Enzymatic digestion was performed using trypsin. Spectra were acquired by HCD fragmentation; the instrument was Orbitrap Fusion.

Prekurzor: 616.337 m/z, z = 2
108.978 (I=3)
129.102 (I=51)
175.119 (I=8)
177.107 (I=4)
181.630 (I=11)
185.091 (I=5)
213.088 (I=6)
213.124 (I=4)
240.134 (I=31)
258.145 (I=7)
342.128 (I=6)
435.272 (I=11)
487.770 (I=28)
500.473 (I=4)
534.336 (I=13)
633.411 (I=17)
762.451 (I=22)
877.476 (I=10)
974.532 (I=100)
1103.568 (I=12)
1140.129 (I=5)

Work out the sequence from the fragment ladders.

The precursor sits at m/z 616.337 with charge 2+, so the neutral mass is 1230.659 Da.

y series, C-terminal residue first, counted from water plus a proton (19.018):
y1 175.119: +156.101 = R
y3 435.272: +260.153 = a gap consistent with F + L/I
y4 534.336: +99.064 = V
y5 633.411: +99.075 = V
y6 762.451: +129.040 = E
y7 877.476: +115.025 = D
y8 974.532: +97.056 = P
y9 1103.568: +129.036 = E
Taking the last y ion from MH+ leaves 128.10 = K

Reading, N- to C-terminus: KEPDEVV[gap 260.153]R (unresolved stretches are given as masses).

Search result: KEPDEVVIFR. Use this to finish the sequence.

260.153 Da is IF, whose residues add up to 260.152.
The whole peptide comes to 1230.661 Da, against 1230.659 measured.

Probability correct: 99%
Fragment ions: y1 = 175.119, int. PD-28 = 185.091, int. PD = 213.088, b2-18 = 240.134, b2 = 258.145, int. EPD = 342.128, y3 = 435.272, y8(2+) = 487.770, y4 = 534.336, y5 = 633.411, y6 = 762.451, y7 = 877.476, y8 = 974.532, y9 = 1103.568